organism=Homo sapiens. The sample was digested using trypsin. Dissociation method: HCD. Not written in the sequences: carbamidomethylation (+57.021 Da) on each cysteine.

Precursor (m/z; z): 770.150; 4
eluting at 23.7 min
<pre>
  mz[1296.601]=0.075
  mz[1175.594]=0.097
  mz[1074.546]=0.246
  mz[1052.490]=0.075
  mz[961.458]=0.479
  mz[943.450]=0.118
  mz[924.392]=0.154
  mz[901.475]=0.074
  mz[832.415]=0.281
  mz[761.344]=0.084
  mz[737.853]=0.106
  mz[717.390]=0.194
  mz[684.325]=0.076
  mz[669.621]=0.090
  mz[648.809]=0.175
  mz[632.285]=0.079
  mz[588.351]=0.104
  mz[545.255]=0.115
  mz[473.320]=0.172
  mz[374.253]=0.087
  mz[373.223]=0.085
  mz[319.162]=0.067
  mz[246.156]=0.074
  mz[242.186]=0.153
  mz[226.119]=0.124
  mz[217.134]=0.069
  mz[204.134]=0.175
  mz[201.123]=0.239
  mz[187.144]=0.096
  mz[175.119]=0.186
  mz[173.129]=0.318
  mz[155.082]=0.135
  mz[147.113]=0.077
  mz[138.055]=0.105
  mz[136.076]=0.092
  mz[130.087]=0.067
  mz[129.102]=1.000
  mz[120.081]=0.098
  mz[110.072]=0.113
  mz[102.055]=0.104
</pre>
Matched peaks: 175.119 = y1, 246.156 = y2, 374.253 = y3, 473.320 = y4, 588.351 = y5, 717.390 = y6, 832.415 = y7, 961.458 = y8, 1074.546 = y9, 1175.594 = y10, 201.123 = b2, 943.450 = y8-H2O, 173.129 = a2, 242.186 = int(LK), 102.055 = immonium E
Peptide: SLLKKPDGVKESTESSNTTIEDEDVKAR via the M+1 peak
ID confidence: 90%
Elemental formula: C128H218N36O51; Protein: Calcium/calmodulin-dependent protein kinase type II subunit delta (CAMK2D, Q13557); Residues: 319-346; Precursor neutral mass: 3076.571 Da (M+1 peak); Residues the ladder does not order: S1-L2, L3-T18